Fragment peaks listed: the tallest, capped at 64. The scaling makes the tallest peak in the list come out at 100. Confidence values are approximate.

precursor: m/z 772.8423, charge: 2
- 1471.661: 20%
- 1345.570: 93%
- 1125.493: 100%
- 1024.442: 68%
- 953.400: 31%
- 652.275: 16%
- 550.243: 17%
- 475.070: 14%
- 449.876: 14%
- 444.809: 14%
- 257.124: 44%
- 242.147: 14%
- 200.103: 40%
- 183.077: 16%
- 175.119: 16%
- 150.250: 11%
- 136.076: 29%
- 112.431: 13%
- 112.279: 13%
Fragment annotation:
136.076  imm(Y)
175.119  y1
183.077  b2-17
200.103  b2
257.124  b3
953.400  y7
1024.442  y8
1125.493  y9
1345.570  y11
Match: AQGYTAEDFNWSR (near certain)
Precursor mass error: +0.6 ppm
Share of listed intensity explained: 75%
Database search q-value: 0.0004
Species: Pseudomonas aeruginosa
Neutral mass: 1543.670 Da

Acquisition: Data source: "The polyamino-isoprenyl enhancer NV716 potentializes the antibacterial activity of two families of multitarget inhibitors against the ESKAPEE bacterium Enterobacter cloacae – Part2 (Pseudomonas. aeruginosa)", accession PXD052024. The sample was prepared from Pseudomonas aeruginosa BWHPSA046. The sample: strain: PAO1; material: total cell lysate; extract: streptavidin enrichment of desthiobiotin-clicked proteins. Digested with trypsin. MS instrument: Q Exactive Plus. Where isotope peaks gave a fragment's charge, it was converted to its singly charged m/z.